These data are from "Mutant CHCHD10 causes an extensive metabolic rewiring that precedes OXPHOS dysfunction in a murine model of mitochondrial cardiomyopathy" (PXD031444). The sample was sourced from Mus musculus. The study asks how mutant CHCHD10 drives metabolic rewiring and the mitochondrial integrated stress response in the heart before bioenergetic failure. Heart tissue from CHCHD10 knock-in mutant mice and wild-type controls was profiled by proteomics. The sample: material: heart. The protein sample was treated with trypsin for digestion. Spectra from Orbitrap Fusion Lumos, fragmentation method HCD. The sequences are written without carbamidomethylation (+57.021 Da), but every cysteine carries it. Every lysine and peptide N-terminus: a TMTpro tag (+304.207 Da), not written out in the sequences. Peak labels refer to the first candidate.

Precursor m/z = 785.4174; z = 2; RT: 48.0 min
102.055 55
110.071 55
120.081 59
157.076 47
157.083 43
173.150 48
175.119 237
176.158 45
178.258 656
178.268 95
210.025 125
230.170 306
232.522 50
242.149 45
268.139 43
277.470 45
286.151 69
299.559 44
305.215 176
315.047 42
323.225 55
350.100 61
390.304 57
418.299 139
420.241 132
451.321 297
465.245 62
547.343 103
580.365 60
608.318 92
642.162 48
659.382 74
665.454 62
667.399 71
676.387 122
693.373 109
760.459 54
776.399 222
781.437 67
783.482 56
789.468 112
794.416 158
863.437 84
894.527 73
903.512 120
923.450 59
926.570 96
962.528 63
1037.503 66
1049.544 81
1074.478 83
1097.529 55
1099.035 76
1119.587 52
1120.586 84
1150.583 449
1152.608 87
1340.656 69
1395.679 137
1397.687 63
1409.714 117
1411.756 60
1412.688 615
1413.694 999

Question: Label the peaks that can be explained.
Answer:
102.055: imm. E
120.081: imm. F
175.119: y1
286.151: y2-NH3
305.215: tag ion
420.241: b1
608.318: y5
776.399: b4
794.416: y7
863.437: b5
923.450: y8
962.528: b6
1037.503: y9
1049.544: b7
1120.586: b8
1150.583: y10

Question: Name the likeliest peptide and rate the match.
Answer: DLNESVSAFQR (confidence 99%)
Another precursor seems to contribute: LEELNSEK [z=2] - y1 451.321, b2 547.343, y2 580.365, y3 667.399, b3 676.387, y4 781.437, b4 789.468, y5 894.527, b5 903.512, b7 1119.587, y7 1152.608